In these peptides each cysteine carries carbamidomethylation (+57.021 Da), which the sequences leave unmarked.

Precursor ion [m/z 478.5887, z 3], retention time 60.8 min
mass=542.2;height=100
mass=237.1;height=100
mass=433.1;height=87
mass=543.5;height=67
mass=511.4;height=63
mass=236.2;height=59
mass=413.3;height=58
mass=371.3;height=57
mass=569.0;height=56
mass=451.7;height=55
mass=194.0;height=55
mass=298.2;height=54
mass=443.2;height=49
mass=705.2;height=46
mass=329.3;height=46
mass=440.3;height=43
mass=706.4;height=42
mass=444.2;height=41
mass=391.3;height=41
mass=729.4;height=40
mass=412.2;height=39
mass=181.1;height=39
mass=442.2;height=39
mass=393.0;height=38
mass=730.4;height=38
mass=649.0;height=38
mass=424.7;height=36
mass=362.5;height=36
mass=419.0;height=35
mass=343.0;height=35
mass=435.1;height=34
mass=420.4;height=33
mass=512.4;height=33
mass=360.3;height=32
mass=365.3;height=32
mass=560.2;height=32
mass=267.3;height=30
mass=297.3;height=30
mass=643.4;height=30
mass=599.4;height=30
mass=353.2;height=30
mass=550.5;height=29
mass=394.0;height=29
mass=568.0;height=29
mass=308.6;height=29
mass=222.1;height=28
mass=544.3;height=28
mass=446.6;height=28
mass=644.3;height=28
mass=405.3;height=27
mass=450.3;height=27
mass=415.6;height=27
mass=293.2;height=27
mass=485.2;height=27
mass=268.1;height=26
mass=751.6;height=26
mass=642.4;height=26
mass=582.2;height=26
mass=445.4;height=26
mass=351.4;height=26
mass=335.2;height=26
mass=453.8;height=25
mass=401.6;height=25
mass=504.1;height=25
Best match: K(+8.01)HINDLYEDLR(+10.01), 99%
Chemical formula: C50[13C]12H98N12[15N]6O20
Matched intensity: 20%
Backbone bonds with an ion: 5 of 10
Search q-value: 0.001
Species: Homo sapiens
Peak labels: [(542.2, "y4"), (511.4, "b8(2+)"), (413.3, "y3"), (569.0, "b9(2+)"), (298.2, "y2"), (705.2, "y5"), (729.4, "b6"), (365.3, "b6(2+)"), (353.2, "y5(2+)"), (308.6, "b5(2+)")]

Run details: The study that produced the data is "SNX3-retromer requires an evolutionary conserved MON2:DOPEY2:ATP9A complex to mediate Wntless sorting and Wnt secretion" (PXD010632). The analysed material came from Homo sapiens. Experimental condition: strain: RPE-1; material: cell lysate; extract: GFP nanotrap immunoprecipitation; silac channels: GFP (light), GFP-SNX3 (medium), GFP-SNX12 (heavy). Protease used: trypsin. Recorded with CID fragmentation (instrument: LTQ Orbitrap Velos). The fragment scans are low resolution (about ±0.5 m/z).